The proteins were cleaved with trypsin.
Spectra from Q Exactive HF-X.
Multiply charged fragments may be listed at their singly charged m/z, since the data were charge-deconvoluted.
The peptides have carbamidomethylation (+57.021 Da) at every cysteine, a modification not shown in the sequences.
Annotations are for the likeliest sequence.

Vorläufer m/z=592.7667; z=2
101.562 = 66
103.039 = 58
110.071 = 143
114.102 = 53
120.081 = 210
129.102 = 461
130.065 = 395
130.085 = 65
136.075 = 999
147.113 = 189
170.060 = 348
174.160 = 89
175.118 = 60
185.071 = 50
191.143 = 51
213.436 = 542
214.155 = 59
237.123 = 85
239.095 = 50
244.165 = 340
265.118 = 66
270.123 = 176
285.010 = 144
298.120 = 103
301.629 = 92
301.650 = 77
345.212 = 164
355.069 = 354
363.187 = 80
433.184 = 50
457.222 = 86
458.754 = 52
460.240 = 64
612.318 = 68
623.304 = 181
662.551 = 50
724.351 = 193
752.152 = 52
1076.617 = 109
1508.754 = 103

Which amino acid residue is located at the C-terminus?
K (lysine).

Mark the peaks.
| m/z | ion |
|---|---|
| 147.113 | y1 |
| 244.165 | y2 |
| 345.212 | y3 |
| 460.240 | y4 |
| 623.304 | y5 |
| 724.351 | y6 |
| 298.120 | b2 |
| 129.102 | y1-H2O |
| 130.085 | y1-NH3 |
| 270.123 | a2 |
| 433.184 | a3 |
| 136.075 | immonium Y |

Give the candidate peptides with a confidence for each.
[Gln->pyro-Glu]-QWYTYDTPK
Conf.: 0.99

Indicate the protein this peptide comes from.
Complement factor B (cfb.L, Q91900), residues 197 to 205; the same sequence is also encoded elsewhere (other genes: 3).

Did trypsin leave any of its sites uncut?
Missed cleavages: none.

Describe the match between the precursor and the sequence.
m/z (calc) = 592.7666; error = +0.2 ppm.

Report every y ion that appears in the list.
y1, y2, y3, y4, y5 and y6.